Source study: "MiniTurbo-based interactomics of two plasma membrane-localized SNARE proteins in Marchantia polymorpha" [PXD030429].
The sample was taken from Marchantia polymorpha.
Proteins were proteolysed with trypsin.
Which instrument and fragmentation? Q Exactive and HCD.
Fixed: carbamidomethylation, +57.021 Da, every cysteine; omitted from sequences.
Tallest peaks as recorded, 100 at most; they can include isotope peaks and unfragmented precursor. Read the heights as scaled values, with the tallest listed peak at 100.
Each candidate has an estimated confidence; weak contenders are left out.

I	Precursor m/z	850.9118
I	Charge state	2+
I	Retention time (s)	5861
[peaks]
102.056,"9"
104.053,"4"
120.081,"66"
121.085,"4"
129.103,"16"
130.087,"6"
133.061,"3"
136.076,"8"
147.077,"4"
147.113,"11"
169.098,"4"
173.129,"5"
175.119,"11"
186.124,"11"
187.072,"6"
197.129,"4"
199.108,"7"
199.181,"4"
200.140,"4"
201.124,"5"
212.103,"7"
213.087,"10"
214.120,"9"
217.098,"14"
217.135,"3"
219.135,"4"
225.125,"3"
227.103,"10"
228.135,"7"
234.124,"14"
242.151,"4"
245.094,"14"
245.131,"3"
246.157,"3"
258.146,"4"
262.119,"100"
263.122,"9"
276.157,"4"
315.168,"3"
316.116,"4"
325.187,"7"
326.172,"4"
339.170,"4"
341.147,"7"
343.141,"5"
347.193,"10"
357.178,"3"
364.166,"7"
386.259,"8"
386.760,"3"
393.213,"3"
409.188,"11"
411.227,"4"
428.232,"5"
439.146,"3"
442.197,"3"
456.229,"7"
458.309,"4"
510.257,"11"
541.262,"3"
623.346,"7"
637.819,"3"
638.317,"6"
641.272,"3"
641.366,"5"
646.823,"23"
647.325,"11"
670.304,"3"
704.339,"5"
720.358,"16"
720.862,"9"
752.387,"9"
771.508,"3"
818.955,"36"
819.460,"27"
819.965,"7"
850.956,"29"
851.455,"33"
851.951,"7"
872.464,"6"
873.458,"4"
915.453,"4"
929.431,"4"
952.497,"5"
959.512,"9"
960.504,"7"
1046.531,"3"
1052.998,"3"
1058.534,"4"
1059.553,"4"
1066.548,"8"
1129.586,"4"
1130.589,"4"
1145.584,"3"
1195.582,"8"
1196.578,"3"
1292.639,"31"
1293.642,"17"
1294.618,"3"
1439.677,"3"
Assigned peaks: 147.113 [y1] | 276.157 [y2] | 347.193 [y3] | 510.257 [y4] | 623.346 [y5] | 752.387 [y6] | 952.497 [y8] | 1066.548 [y9] | 1195.582 [y10] | 1292.639 [y11] | 646.823 [y11++] | 720.358 [y12++] | 262.119 [b2] | 409.188 [b3] | 129.103 [y1-H2O] | 130.087 [y1-NH3] | 258.146 [y2-H2O] | 637.819 [y11-H2O++] | 245.094 [b2-NH3] | 234.124 [a2] | 173.129 [internal TV-CO] | 199.108 [internal PE-CO] | 201.124 [internal TV] | 217.135 [internal FP-CO] | 227.103 [internal PE] | 245.131 [internal FP] | 315.168 [internal NTV] | 341.147 [internal PEN] | 442.197 [internal PENT] | 541.262 [internal PENTV] | 670.304 [internal PENTVE] | 102.056 [imm(E)] | 120.081 [imm(F)] | 136.076 [imm(Y)] | 121.085 [imm(F) iso1] | 263.122 [b2 iso1] | 647.325 [y11++ iso1] | 720.862 [y12++ iso1] | 1196.578 [y10 iso1] | 1293.642 [y11 iso1]
Call: FNFPENTVELYAEK
Estimated confidence: very strong
Not ruled out: none found
Calculated mass: 1699.8094 Da
Precursor mass error: -0.2 ppm
Cleavages seen: 11 of 13
Stretches of unproven order: F1-N2, T7-V8